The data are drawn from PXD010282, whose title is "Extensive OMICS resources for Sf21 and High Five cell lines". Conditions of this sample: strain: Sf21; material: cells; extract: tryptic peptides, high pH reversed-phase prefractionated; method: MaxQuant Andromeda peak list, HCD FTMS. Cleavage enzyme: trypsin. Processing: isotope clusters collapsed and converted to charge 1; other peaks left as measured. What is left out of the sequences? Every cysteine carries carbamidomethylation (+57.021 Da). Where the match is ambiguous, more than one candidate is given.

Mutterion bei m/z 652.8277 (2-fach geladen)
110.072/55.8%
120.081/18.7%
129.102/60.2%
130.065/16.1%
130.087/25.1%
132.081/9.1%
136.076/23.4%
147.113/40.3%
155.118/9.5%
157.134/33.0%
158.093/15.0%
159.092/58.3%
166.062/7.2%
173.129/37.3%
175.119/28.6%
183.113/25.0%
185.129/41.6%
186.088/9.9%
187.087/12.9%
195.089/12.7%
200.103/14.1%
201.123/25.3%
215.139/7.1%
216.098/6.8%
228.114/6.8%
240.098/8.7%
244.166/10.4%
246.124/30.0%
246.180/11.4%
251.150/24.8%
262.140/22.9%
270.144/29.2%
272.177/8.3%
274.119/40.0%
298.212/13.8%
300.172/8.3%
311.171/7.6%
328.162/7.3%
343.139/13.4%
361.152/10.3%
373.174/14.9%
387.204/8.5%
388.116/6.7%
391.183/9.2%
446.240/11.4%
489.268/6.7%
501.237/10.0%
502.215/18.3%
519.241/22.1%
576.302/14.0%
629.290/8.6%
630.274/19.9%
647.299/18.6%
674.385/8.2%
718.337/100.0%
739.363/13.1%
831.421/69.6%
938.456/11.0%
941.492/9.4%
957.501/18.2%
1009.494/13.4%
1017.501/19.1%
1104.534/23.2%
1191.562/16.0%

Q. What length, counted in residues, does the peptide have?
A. It has 11 residues.

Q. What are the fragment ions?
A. {"y1 +K": 147.113, "y2 +D": 262.140, "y3 +E": 391.183, "y4 +Q": 519.241, "y5 +Q": 647.299, "y6 +A": 718.337, "y7 +L": 831.421, "y8 +W": 1017.501, "y9 +S": 1104.534, "y10 +S": 1191.562, "b2 +LS": 201.123, "y1-H2O": 129.102, "y1-NH3": 130.087, "y3-H2O": 373.174, "y4-NH3": 502.215, "y5-H2O": 629.290, "y5-NH3": 630.274, "b2-H2O": 183.113, "b3-H2O": 270.144, "a2": 173.129, "int(LA-CO)": 157.134, "int(LA)": 185.129, "int(AQ)": 200.103, "int(SW-CO)": 246.124, "int(WL-CO)": 272.177, "int(SW)": 274.119, "int(WL)": 300.172, "int(AQQ)": 328.162, "int(SSW-H2O)": 343.139, "int(SSW)": 361.152, "int(SWL)": 387.204, "immonium W": 159.092}

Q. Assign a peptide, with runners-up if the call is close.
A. LSSWLAQQEDK, secure, 99%

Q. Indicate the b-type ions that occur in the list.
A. b2.